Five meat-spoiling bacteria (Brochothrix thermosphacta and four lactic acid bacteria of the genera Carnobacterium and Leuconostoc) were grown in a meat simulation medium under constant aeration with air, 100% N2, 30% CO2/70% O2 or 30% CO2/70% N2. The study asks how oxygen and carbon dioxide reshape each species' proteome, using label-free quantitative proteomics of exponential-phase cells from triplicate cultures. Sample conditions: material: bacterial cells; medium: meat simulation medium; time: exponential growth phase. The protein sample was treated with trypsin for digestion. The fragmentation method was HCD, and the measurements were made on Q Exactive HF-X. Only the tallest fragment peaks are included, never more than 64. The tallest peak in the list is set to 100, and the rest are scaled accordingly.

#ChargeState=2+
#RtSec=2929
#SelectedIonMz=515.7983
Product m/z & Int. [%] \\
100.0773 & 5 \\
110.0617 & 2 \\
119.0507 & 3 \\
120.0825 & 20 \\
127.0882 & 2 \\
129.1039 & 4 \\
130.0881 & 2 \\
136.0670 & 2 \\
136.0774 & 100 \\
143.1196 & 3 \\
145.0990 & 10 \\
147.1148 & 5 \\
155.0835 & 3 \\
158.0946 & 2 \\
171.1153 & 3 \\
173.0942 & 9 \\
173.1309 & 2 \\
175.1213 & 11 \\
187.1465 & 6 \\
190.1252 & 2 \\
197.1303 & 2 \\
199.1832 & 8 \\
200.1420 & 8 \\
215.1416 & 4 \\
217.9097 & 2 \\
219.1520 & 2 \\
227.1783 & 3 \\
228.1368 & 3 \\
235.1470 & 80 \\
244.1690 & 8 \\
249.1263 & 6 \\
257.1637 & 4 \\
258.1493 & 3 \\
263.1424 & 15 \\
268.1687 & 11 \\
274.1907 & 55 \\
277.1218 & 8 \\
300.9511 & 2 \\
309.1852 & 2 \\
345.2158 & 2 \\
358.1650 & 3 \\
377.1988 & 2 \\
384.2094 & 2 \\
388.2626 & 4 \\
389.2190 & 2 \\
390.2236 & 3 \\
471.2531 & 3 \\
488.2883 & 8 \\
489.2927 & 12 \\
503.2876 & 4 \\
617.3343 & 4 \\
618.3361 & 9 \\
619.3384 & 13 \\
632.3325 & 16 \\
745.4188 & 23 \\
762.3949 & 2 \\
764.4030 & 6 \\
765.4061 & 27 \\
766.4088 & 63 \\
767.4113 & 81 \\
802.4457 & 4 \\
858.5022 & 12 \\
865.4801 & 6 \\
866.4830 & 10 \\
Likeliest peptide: ATLLEDLQK
ID confidence: very likely, 90%
Other contenders: none in contention
Modified residues: none
Error: +11.1 ppm
Matched intensity: 15%
Observed mass: 1029.582 Da
Assigned peaks: y1 147.11; y3 388.26; y4 503.29; y5 632.33; y6 745.42; y7 858.50; b2 173.09; y1-H2O 129.10; y1-NH3 130.09; y2-H2O 257.16; y2-NH3 258.15; b2-H2O 155.08; b3-H2O 268.17; a2 145.10